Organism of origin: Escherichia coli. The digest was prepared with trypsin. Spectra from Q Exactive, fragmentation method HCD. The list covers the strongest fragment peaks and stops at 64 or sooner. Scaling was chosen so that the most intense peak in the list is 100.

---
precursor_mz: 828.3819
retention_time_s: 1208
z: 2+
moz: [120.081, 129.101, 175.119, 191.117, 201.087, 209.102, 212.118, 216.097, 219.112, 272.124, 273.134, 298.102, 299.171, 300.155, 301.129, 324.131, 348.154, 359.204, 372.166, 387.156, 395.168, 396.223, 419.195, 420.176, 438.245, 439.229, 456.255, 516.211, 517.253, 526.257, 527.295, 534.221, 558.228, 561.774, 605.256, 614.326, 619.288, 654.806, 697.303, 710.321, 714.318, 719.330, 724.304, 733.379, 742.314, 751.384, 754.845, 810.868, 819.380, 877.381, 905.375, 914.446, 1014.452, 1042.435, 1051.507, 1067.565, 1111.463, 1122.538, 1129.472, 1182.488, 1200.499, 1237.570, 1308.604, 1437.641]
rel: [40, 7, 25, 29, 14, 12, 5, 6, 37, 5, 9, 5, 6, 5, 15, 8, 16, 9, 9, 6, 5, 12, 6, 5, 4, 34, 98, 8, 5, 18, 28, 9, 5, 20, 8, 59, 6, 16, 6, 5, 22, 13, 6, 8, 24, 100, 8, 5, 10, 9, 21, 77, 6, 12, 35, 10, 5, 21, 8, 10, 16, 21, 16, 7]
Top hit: FAEADAHYHSAPPSR - firm
Protein match: Sodium/proline symporter (putP, P07117) | Protein positions: 484-498 | Neutral mass: 1654.749 Da | Order not fixed by the main ion series: P13-S14
Identified fragments: 175.119 y1 +R, 359.204 y3 +PS, 456.255 y4 +P, 527.295 y5 +A, 614.326 y6 +S, 751.384 y7 +H, 914.446 y8 +Y, 1051.507 y9 +H, 526.257 y9++, 1122.538 y10 +A, 561.774 y10++, 1237.570 y11 +D, 619.288 y11++, 1308.604 y12 +A, 654.806 y12++, 1437.641 y13 +E, 719.330 y13++, 754.845 y14++ +A, 219.112 b2 +FA, 348.154 b3 +E, 419.195 b4 +A, 534.221 b5 +D, 605.256 b6 +A, 742.314 b7 +H, 905.375 b8 +Y, 1042.435 b9 +H, 1129.472 b10 +S, 1200.499 b11 +A, 438.245 y4-H2O, 439.229 y4-NH3, 733.379 y7-H2O, 517.253 y9-H2O++, 710.321 y13-H2O++, 516.211 b5-H2O, 724.304 b7-H2O, 1111.463 b10-H2O, 1182.488 b11-H2O, 191.117 a2, 714.318 a7, 877.381 a8, 819.380 p-H2O++, 201.087 internal AE, 209.102 internal AH, 272.124 internal AEA, 273.134 internal HY-CO, 301.129 internal HY, 324.131 internal DAH, 372.166 internal AHY, 395.168 internal ADAH, 120.081 imm F